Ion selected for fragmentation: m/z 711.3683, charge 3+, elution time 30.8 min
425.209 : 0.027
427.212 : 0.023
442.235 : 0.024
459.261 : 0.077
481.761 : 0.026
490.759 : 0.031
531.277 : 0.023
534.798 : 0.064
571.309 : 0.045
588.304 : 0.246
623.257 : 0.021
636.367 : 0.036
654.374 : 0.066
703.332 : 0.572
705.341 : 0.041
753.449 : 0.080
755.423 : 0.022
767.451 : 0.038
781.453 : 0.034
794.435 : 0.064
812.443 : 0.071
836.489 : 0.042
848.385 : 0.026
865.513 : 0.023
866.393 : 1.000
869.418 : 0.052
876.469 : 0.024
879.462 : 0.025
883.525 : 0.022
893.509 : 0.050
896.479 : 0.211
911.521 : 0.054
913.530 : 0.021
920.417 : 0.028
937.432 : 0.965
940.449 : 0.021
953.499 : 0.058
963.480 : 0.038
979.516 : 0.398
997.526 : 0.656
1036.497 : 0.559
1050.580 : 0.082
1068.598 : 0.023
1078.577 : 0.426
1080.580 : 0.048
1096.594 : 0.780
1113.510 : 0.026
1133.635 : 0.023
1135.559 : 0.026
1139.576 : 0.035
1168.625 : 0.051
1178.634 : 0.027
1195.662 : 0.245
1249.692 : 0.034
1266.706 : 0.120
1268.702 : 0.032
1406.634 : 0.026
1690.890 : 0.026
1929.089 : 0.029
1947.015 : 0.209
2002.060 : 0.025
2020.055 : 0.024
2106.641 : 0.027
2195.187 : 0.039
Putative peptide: NAGSLKPLDTVVAYDEGNLR (99%)
PTMs: none | Chemical formula: C92H150N26O32 | Calculated monoisotopic mass: 2131.0909 Da | Precursor error: -3.7 ppm | Bond coverage: 11 of 19 | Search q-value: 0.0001 | Species: Periconia digitata | Precursor neutral mass: 2131.083 Da | Order not shown by the fragments: N1-A2, G3-K6, P7-L8, G17-R20
Interpreted peaks:
425.209 : 0.027 [b5-H2O]
427.212 : 0.023 [?]
442.235 : 0.024 [y4-NH3]
459.261 : 0.077 [y4]
481.761 : 0.026 [?]
490.759 : 0.031 [b10-NH3²⁺]
531.277 : 0.023 [?]
534.798 : 0.064 [?]
571.309 : 0.045 [b6]
588.304 : 0.246 [y5]
623.257 : 0.021 [?]
636.367 : 0.036 [?]
654.374 : 0.066 [?]
703.332 : 0.572 [y6]
705.341 : 0.041 [?]
753.449 : 0.080 [?]
755.423 : 0.022 [?]
767.451 : 0.038 [?]
781.453 : 0.034 [b8]
794.435 : 0.064 [?]
812.443 : 0.071 [?]
836.489 : 0.042 [?]
848.385 : 0.026 [y7-H2O]
865.513 : 0.023 [?]
866.393 : 1.000 [y7]
869.418 : 0.052 [?]
876.469 : 0.024 [?]
879.462 : 0.025 [b9-NH3]
883.525 : 0.022 [?]
893.509 : 0.050 [?]
896.479 : 0.211 [b9]
911.521 : 0.054 [?]
913.530 : 0.021 [?]
920.417 : 0.028 [y8-NH3]
937.432 : 0.965 [y8]
940.449 : 0.021 [?]
953.499 : 0.058 [?]
963.480 : 0.038 [?]
979.516 : 0.398 [b10-H2O]
997.526 : 0.656 [b10]
1036.497 : 0.559 [y9]
1050.580 : 0.082 [?]
1068.598 : 0.023 [a11]
1078.577 : 0.426 [b11-H2O]
1080.580 : 0.048 [?]
1096.594 : 0.780 [b11]
1113.510 : 0.026 [?]
1133.635 : 0.023 [?]
1135.559 : 0.026 [y10]
1139.576 : 0.035 [?]
1168.625 : 0.051 [?]
1178.634 : 0.027 [b12-NH3]
1195.662 : 0.245 [b12]
1249.692 : 0.034 [b13-NH3]
1266.706 : 0.120 [b13]
1268.702 : 0.032 [?]
1406.634 : 0.026 [?]
1690.890 : 0.026 [?]
1929.089 : 0.029 [?]
1947.015 : 0.209 [y18]
2002.060 : 0.025 [?]
2020.055 : 0.024 [?]
2106.641 : 0.027 [?]
2195.187 : 0.039 [?]

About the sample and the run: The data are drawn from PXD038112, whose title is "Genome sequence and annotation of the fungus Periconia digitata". Taxon: Periconia digitata. Digestion of the proteins employed trypsin. Which instrument? timsTOF Pro.